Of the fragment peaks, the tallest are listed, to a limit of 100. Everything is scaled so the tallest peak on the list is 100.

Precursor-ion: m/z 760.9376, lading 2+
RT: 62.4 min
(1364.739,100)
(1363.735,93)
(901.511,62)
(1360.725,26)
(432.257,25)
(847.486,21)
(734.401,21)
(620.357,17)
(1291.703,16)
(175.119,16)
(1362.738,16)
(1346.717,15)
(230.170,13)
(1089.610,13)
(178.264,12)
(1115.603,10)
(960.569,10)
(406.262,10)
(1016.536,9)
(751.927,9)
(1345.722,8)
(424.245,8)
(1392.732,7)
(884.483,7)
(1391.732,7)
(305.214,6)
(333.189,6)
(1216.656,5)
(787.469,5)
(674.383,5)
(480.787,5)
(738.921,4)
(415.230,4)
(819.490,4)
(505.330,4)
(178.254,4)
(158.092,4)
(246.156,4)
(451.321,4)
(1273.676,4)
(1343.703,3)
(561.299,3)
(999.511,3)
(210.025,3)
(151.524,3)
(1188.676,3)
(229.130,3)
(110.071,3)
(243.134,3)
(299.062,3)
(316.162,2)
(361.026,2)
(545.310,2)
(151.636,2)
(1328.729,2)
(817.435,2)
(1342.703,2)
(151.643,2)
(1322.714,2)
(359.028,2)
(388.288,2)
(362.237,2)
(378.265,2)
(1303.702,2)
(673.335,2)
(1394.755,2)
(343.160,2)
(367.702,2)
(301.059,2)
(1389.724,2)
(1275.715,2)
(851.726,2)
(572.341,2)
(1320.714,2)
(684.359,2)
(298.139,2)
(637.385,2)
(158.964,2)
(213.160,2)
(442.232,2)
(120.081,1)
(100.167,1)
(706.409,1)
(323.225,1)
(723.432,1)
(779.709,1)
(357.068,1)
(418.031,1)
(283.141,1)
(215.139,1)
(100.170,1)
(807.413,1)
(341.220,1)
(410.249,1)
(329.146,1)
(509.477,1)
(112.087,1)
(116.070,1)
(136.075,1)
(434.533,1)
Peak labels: 112.087 (imm. R-NH3); 158.092 (y1-NH3); 175.119 (y1); 229.130 (y2-NH3); 246.156 (y2); 305.214 (intact tag); 316.162 (y3-NH3); 329.146 (internal VDN); 333.189 (y3); 341.220 (internal NLL); 343.160 (internal DNL); 378.265 (a1); 406.262 (b1); 415.230 (y4-NH3); 432.257 (y4); 442.232 (internal VDNL); 505.330 (b2); 561.299 (y5); 620.357 (b3); 674.383 (y6); 706.409 (a4); 734.401 (b4); 751.927 (precursor-H2O 2+); 787.469 (y7); 819.490 (a5); 847.486 (b5); 884.483 (y8-NH3); 901.511 (y8); 960.569 (b6); 999.511 (y9-NH3); 1016.536 (y9); 1089.610 (b7); 1115.603 (y10); 1188.676 (b8); 1275.715 (b9); 1328.729 (b10-H2O)
Likeliest peptide: [TMTpro]-TVDNLLEVSAR, probability 0.99
Mods: a TMTpro tag on the N-terminus | Calculated mass: 1519.8531 Da | Precursor error: +5.0 ppm | Bond coverage: 10 of 10 | Protein's organism: Mus musculus | Measured neutral mass: 1519.861 Da

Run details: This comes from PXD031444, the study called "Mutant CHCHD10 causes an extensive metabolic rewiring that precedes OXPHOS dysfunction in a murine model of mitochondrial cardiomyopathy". Taxon: Mus musculus. Conditions of this sample: material: heart. Protease used: trypsin. MS2 spectra: HCD, acquired on Orbitrap Fusion Lumos.